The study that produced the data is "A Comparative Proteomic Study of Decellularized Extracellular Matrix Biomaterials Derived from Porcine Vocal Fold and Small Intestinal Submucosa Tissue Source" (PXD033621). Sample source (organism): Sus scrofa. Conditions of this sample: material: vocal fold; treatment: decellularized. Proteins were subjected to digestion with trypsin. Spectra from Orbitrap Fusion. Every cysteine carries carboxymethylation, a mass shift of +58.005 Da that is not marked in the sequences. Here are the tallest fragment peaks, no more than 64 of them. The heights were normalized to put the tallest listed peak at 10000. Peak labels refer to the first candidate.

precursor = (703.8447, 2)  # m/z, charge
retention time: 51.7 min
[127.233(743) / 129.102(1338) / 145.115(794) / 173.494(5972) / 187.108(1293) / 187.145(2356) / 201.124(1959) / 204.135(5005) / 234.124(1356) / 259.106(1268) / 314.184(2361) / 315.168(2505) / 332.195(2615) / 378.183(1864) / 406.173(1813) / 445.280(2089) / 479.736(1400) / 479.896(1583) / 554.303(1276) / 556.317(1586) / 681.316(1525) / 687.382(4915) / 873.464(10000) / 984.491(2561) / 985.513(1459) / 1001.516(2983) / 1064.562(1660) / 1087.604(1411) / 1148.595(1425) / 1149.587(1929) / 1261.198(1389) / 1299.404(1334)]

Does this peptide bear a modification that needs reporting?
Nope.

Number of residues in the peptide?
Its length is 12 residues.

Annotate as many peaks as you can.
129.102,y1-H2O
187.108,y2-NH3
204.135,y2
259.106,b3
314.184,y3-H2O
315.168,y3-NH3
332.195,y3
378.183,a4
406.173,b4
445.280,y4
556.317,y5-NH3
687.382,y6
873.464,y7
984.491,y8-NH3
1001.516,y8
1148.595,y9

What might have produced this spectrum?
GSNFQWNQLQGK, near certain, 99%

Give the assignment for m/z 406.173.
That's b4 at m/z 406.173, in other words the first 4 residues (GSNF), charge 1+.

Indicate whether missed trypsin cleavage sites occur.
Count: 0.

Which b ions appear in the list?
b3 and b4.